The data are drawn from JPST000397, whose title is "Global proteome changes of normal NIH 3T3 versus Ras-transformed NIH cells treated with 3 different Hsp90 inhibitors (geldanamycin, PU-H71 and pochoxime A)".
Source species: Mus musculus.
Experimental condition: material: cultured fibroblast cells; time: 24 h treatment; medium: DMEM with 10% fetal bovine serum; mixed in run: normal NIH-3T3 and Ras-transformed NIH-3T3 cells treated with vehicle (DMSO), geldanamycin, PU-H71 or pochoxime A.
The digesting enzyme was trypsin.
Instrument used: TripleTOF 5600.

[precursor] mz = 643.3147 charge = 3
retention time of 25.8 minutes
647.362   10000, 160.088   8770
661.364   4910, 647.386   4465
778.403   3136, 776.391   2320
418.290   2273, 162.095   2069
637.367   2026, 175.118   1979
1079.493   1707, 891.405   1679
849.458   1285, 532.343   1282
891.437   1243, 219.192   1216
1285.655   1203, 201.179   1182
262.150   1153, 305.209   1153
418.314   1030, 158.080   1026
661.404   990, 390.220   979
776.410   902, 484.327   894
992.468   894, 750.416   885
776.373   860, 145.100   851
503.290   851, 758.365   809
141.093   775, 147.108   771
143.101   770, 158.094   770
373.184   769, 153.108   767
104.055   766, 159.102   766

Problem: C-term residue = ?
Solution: R, arginine.

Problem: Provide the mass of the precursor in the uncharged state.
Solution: M = (m/z − 1.00728) × 3 = 1926.922 Da.

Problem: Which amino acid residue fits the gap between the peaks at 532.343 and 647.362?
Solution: The gap comes to 115.019. The residue that fits is aspartate (D), residue mass 115.027.

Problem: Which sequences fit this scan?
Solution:
#1 [iTRAQ8plex]-LNDMASTDDGTLQSR (prob. 99%)

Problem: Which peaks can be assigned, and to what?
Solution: {"175.118": "y1 +R", "262.150": "y2 +S", "503.290": "y4 +LQ", "661.364": "y6 +GT", "776.391": "y7 +D", "891.405": "y8 +D", "992.468": "y9 +T", "1079.493": "y10 +S", "418.290": "b1 +[iTRAQ8plex]-L", "532.343": "b2 +N", "647.362": "b3 +D", "778.403": "b4 +M", "849.458": "b5 +A", "158.094": "y1-NH3", "373.184": "y3-NH3", "758.365": "y7-H2O", "104.055": "immonium M", "305.209": "whole tag"}

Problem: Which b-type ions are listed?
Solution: b1, b2, b3, b4 and b5.